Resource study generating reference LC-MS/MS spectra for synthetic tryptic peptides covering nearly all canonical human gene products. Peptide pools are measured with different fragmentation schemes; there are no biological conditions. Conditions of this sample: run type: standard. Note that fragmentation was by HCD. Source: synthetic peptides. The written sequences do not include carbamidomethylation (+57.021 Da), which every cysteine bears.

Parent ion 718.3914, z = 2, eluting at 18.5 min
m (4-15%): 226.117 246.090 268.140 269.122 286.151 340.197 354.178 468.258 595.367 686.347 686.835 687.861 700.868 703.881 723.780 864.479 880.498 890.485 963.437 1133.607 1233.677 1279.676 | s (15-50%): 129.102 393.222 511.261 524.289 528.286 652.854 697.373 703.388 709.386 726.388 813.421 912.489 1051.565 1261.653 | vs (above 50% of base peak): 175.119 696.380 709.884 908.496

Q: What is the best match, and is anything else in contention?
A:
- GGPGVRVSPTPGAQR	high

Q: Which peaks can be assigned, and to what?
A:
709.884: precursor-17^2+
908.496: b10
175.119: y1
709.386: precursor-18^2+
813.421: y8
912.489: y9
726.388: y7
511.261: y5-17
652.854: y13-17^2+
1051.565: y10-17
1261.653: b14
528.286: y5
524.289: b6
1133.607: b13
286.151: y2-17
269.122: b4
354.178: PGAQ internal
890.485: b10-18
880.498: a10
226.117: PGA internal

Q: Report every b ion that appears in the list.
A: b4, b6, b10, b13 and b14.

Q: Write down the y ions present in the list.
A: y1, y5, y7, y8 and y9.

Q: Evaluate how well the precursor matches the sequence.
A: Calc. m/z 718.3919, error -0.6 ppm.

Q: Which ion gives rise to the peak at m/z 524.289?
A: m/z 524.289, ion b6, the first 6 residues (GGPGVR), charge 1+.